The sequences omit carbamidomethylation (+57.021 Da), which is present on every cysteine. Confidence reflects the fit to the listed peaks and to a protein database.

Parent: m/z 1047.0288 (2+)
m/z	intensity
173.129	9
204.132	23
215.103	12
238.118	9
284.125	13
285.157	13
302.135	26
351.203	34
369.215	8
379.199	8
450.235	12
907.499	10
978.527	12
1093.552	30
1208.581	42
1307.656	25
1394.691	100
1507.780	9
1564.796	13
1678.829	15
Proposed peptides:
1. VDSINGLSVDDAATRVEFGK, 99%
Mods: none | Formula: C89H145N25O33 | Precursor mass error: -0.3 ppm | Share of listed intensity explained: 89% | Bonds covered: 13 of 19 | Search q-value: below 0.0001 | Protein match: Transcription termination factor Rho (rho, A0A4Y4B8I8) | Residues: 320-339 | Precursor neutral mass: 2092.043 Da
Annotated peaks:
204.132 → y2
351.203 → y3
907.499 → y8
978.527 → y9
1093.552 → y10
1208.581 → y11
1307.656 → y12
1394.691 → y13
1507.780 → y14
1564.796 → y15
1678.829 → y16
215.103 → b2
302.135 → b3
284.125 → b3-H2O
285.157 → int ING

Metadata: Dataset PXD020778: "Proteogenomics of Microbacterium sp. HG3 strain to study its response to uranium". In terms of species, the sample is from Microbacterium sp. Experimental condition: strain: HG3. Cleavage enzyme: trypsin. Tandem mass spectra were obtained on Q Exactive HF.